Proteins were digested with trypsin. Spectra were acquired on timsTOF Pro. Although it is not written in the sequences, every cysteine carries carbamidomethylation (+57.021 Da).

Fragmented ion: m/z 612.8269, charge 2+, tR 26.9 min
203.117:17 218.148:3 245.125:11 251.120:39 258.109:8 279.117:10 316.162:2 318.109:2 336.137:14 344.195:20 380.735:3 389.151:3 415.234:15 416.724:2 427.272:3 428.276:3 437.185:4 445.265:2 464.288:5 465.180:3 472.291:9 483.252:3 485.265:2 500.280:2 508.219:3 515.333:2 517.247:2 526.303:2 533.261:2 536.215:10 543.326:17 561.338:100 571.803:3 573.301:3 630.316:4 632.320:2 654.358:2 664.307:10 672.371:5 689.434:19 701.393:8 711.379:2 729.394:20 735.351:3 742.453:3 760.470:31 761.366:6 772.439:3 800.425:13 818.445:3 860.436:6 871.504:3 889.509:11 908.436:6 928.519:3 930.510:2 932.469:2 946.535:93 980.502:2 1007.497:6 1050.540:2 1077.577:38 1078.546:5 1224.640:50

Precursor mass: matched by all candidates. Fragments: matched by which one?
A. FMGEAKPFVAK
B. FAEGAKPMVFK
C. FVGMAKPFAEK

A; FMGEAKPFVAK. Ion matches (b and y): 19 for A, 2 for B and 2 for C.

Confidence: firm, 99%
Ions assigned: y2 218.148; y4 464.288; y5 561.338; y6 689.434; y7 760.470; y7^2 380.735; y8 889.509; y8^2 445.265; y9 946.535; y10 1077.577; b2 279.117; b3 336.137; b4 465.180; b5 536.215; b6 664.307; b7 761.366; b8 908.436; b9 1007.497; b10 1078.546; y8-H2O 871.504; y9-H2O 928.519; a2 251.120; a4 437.185; a5 508.219; a10 1050.540; p 1224.640; int(GEA) 258.109; int(MGE) 318.109; int(PFV) 344.195; int(MGEA) 389.151; int(PFVA) 415.234; int(KPFV) 472.291